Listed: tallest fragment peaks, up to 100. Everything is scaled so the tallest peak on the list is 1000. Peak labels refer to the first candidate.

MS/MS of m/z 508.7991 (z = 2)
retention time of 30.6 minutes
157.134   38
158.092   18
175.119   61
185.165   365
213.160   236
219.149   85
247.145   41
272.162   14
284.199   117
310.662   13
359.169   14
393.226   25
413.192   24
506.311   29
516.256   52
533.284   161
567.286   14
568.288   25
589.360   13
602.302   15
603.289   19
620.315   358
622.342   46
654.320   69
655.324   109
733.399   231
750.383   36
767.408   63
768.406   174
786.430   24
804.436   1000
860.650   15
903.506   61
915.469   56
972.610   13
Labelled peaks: y1 +R 175.119, y4 +PNF 533.284, y5 +S 620.315, y5 2+ 310.662, y6 +L 733.399, y7 +A 804.436, y8 +V 903.506, b2 +LV 213.160, b3 +A 284.199, y1-NH3 158.092, y4-NH3 516.256, y5-H2O 602.302, y5-NH3 603.289, y7-H2O 786.430, a2 185.165, internal ALS 272.162, internal PNF 359.169
Possible sequences:
1. LVALSPNFR, 99%
Modifications: none; Elemental formula: C47H77N13O12; Error: +2.1 ppm; Bond coverage: 6 of 8; Measured neutral mass: 1015.584 Da; Stretches of unproven order: P6-F8
Looks chimeric with: FHAGPPYEDIAFR/3 at m/z 507.25, with y3 393.226, b4 413.192, y4 506.311, y6 750.383

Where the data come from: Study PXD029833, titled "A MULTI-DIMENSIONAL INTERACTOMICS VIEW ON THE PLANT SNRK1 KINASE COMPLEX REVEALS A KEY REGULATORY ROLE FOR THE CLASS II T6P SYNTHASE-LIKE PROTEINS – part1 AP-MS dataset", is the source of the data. Organism: Arabidopsis thaliana. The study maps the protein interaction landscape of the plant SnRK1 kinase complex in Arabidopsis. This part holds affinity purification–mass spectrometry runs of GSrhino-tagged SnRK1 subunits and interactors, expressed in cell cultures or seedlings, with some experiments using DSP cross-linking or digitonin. The protein sample was treated with trypsin for digestion.